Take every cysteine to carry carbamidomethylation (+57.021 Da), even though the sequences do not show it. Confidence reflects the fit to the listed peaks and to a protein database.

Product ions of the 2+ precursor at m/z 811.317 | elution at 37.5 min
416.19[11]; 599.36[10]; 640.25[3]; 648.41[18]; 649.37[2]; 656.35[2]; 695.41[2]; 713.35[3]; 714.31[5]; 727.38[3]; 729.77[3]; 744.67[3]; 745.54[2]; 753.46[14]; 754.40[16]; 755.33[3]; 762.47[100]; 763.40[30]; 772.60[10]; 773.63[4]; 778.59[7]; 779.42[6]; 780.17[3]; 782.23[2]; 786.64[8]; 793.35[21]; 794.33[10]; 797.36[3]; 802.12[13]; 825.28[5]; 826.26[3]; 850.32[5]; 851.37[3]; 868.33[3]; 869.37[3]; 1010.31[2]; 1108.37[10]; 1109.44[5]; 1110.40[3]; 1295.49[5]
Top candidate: YYGGGGGGGAAGGGS[Phospho]PGDK
Certainty: very likely, 90%
Share of listed intensity explained: 61%; Protein: Brain-enriched guanylate kinase-associated protein (Begain, Q68EF6); Position in protein: 449-467; Neutral mass: 1620.619 Da; Residues whose order the peaks leave open: G8-A10, G14-S15, P16-K19
Marked peaks:
416.19[11] "y4+"; 599.36[10] "y7-H3PO4+ or y17-H3PO4++"; 640.25[3] "y6+"; 648.41[18] "y17++"; 649.37[2] "?"; 656.35[2] "y8-H3PO4+"; 695.41[2] "?"; 713.35[3] "?"; 714.31[5] "?"; 727.38[3] "y9-H3PO4+"; 729.77[3] "y18++"; 744.67[3] "?"; 745.54[2] "?"; 753.46[14] "?"; 754.40[16] "y8+"; 755.33[3] "y8+ iso1"; 762.47[100] "prec-H3PO4++"; 763.40[30] "?"; 772.60[10] "?"; 773.63[4] "?"; 778.59[7] "?"; 779.42[6] "?"; 780.17[3] "?"; 782.23[2] "?"; 786.64[8] "?"; 793.35[21] "?"; 794.33[10] "?"; 797.36[3] "b10+"; 802.12[13] "prec-H2O++"; 825.28[5] "y9+"; 826.26[3] "y9+ iso1"; 850.32[5] "b11-H2O+"; 851.37[3] "b11-H2O+ iso1"; 868.33[3] "b11+"; 869.37[3] "?"; 1010.31[2] "y12+"; 1108.37[10] "b15-H3PO4+"; 1109.44[5] "b15-H3PO4+ iso1"; 1110.40[3] "?"; 1295.49[5] "y17+"

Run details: Organism: Mus musculus. Sample conditions: material: hippocampus; time: 9 months of age; extract: TiO2-enriched phosphopeptides. The proteins had been digested by trypsin. Instrument: LTQ Orbitrap Elite; fragmentation: CID. Expect fragment mass errors of up to 0.5 m/z.